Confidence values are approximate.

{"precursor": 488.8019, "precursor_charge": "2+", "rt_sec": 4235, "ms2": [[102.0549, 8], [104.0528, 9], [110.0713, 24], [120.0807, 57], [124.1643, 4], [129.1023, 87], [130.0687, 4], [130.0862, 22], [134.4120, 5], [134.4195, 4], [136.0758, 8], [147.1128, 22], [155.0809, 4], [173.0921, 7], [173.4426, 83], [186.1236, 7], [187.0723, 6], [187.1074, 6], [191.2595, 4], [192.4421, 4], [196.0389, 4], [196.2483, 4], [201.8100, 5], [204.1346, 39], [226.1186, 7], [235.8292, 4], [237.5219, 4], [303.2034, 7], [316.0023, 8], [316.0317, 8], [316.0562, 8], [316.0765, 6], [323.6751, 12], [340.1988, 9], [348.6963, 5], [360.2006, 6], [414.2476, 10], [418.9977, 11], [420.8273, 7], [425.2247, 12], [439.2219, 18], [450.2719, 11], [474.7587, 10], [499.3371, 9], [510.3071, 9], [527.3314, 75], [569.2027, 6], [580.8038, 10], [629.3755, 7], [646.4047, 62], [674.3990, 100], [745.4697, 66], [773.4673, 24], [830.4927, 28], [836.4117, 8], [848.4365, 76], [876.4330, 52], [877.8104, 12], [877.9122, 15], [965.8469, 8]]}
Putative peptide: RVSAIFVGK
Confidence in the match: near certain
Theoretical neutral mass: 975.5866 Da; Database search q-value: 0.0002; Observed mass: 975.589 Da; Residues the ladder does not order: R1-A4
Matched peaks: y1 +K = 147.11 | y2 +G = 204.13 | y3 +V = 303.20 | y4 +F = 450.27 | b4 = 414.25 | b5 +I = 527.33 | b6 +F = 674.40 | b7 +V = 773.47 | b8 +G = 830.49 | y1-H2O = 129.10 | y1-NH3 = 130.09 | y2-H2O = 186.12 | y2-NH3 = 187.11 | b5-NH3 = 510.31 | a5 = 499.34 | a6 = 646.40 | a7 = 745.47 | immonium F = 120.08

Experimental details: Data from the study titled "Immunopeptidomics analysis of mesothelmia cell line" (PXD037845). Organism of origin: Homo sapiens. Enzyme field: none; sample not digested. Data were collected on Orbitrap Fusion.